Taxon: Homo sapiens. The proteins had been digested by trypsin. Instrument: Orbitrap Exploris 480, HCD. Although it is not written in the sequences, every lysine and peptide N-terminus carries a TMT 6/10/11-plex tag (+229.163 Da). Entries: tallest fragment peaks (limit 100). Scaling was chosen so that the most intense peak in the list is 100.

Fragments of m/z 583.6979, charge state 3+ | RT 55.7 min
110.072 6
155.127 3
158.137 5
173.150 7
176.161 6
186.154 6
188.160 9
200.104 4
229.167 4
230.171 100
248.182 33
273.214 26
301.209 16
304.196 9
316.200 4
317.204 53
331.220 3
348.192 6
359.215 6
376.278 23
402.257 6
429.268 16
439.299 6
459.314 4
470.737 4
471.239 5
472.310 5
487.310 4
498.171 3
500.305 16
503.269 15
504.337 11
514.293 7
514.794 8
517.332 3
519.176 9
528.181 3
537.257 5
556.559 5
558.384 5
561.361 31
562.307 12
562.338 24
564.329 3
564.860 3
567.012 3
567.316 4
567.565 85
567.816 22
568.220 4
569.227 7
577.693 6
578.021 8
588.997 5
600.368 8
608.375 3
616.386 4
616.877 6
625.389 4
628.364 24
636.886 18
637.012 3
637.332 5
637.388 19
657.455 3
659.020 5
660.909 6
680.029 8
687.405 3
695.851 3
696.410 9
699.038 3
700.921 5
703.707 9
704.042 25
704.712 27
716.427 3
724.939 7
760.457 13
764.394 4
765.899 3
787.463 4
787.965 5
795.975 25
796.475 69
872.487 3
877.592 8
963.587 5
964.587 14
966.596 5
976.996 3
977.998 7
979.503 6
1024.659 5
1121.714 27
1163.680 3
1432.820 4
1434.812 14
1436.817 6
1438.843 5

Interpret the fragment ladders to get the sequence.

The precursor, m/z 583.6979 with charge state 3+, has neutral mass 1748.072 Da.

y series, reading in from the C-terminus, initial value water plus a proton (19.018):
y1 376.278: +357.260 = K(+229.16)
y? 877.592: +501.314 = a gap (residues unknown)
y? 1024.659: +147.067 = F
y? 1121.714: +97.055 = P
Remaining mass between the last y ion and MH+: 627.37 = a gap (residues unknown)

b ions read from the N-terminal end; the starting point is a proton (1.007):
b1 301.209: +300.202 = A with the terminal +229.16
b2 429.268: +128.059 = Q
b3 500.305: +71.037 = A
b4 628.364: +128.059 = Q
b6 872.487: +244.123 = a gap that could be F + P, or L/I + M

The steps fix AQAQPF[gap 501.314]K, where a mass stands for residues that they leave open.

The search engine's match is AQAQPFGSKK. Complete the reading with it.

501.314 Da is GSK(+229.16), whose residues add up to 501.311.
Its calculated mass is 1748.055 Da, and the precursor gives 1748.072.

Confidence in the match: 0.99
Identified fragments: intact tag = 230.171; a(1) = 273.214; b(1) = 301.209; y(1) = 376.278; b(2) = 429.268; y(4)^2 = 439.299; a(3) = 472.310; b(3) = 500.305; y(6)^2 = 561.361; prec-18^3 = 577.693; prec-17^3 = 578.021; a(4) = 600.368; y(7)-18^2 = 616.386; y(7)-17^2 = 616.877; y(7)^2 = 625.389; b(4) = 628.364; y(8)^2 = 660.909; b(9)^2 = 687.405; y(9)-17^2 = 716.427; y(9)^2 = 724.939; b(6) = 872.487; y(4) = 877.592; y(5) = 1024.659; y(6) = 1121.714